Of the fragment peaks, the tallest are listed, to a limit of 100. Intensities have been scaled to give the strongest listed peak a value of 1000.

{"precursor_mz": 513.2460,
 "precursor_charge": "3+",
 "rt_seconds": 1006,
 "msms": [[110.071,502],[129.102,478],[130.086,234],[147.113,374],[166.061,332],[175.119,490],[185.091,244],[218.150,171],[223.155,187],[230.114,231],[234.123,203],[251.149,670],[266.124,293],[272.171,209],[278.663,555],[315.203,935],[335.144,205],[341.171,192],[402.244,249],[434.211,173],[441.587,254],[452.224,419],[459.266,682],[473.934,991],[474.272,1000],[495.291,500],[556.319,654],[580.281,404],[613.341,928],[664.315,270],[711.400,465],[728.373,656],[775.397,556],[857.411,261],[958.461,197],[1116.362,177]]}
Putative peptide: HQSVQTEDGPGGVAR
Estimated confidence: fairly high, 90%
Also possible: none found
Modified residues: none | Mass error: -7.7 ppm | Explained intensity: 46% | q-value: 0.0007 | From protein: Microtubule-associated serine/threonine-protein kinase 1 (Mast1, Q9R1L5) | Position in protein: 1392-1406 | Neutral mass: 1536.716 Da
Peaks accounted for: 175.119 -> y1, 402.244 -> y4, 459.266 -> y5, 556.319 -> y6, 278.663 -> y6 2+, 613.341 -> y7, 728.373 -> y8, 857.411 -> y9, 958.461 -> y10, 266.124 -> b2, 452.224 -> b4, 580.281 -> b5, 341.171 -> b6 2+, 335.144 -> b3-H2O, 434.211 -> b4-H2O, 230.114 -> internal QT, 110.071 -> immonium H

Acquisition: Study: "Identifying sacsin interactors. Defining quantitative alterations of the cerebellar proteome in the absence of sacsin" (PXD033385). Species in the dataset: Homo sapiens and Mus musculus. Experimental condition: strain: C57BL/6; material: cerebellum; genotype: wild type; extract: whole tissue lysate (8 M urea); method: Orbitrap Exploris 480. The digestion used trypsin. The method of fragmentation was HCD.